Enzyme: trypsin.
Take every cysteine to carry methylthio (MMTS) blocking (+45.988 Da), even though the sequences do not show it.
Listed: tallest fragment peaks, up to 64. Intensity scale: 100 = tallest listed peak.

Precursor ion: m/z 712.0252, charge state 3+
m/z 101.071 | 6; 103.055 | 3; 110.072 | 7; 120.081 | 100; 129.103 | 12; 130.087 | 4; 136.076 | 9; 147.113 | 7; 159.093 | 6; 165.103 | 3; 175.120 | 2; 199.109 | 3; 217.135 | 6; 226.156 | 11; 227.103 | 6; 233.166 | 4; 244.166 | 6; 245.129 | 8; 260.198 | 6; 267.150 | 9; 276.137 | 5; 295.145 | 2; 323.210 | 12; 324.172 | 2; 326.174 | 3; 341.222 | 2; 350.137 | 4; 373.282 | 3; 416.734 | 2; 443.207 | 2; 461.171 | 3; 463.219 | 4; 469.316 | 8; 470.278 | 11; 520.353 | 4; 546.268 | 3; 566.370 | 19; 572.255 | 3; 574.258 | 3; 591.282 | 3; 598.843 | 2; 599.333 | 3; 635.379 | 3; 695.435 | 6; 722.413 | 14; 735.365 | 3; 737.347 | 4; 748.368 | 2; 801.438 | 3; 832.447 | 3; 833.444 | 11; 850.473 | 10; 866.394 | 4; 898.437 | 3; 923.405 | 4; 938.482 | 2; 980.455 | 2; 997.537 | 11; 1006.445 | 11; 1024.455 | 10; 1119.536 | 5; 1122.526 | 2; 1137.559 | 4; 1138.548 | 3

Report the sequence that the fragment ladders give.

Charge 3+ and m/z 712.0252 put the neutral mass of the precursor at 2133.054 Da.

y ladder from the C-terminus, baseline water + proton = 19.018:
y1 147.113: +128.095 = K
y2 260.198: +113.085 = L/I
y3 373.282: +113.084 = L/I
y4 520.353: +147.071 = F
y5 635.379: +115.026 = D
y6 722.413: +87.034 = S
y7 850.473: +128.060 = Q
y8 997.537: +147.064 = F
From the end of the y ladder to the whole peptide (MH+): 1136.52 = a gap, not read here

b ions read from the N-terminal end; the starting point is a proton (1.007):
b2 295.145: +294.138 = tentatively F + F
b? 737.347: +442.202 = a gap, not read here
b? 866.394: +129.047 = E
b? 923.405: +57.011 = G
b? 1024.455: +101.050 = T

From b 1024.455, y 997.537 and the neutral mass: 113.08 = L/I

Combined: (294.138 Da)(442.202 Da)EGTLFQSDFLLK. These steps give only the mass of each gap. L = Leu or Ile.

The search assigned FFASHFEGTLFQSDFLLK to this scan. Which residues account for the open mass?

The gap of 294.138 is FF, calculated 294.137.
The gap of 442.202 is ASHF, calculated 442.196.
The peptide's calculated mass is 2133.057 Da.

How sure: near certain, 99%
Peaks accounted for: 120.081 Imm-F, 722.413 y6, 129.103 y1-H2O, 833.444 y7-NH3, 1006.445 b9-H2O, 997.537 y8, 850.473 y7, 1024.455 b9, 267.150 a2, 147.113 y1, 110.072 Imm-H, 101.071 Imm-Q, 260.198 y2, 1119.536 b10-H2O, 276.137 internal FQ, 350.137 internal SDF, 463.219 internal SDFL, 923.405 b8, 130.087 y1-NH3, 520.353 y4, 737.347 b6, 866.394 b7, 635.379 y5, 373.282 y3, 295.145 b2, 443.207 internal FASH, 416.734 y7-H2O++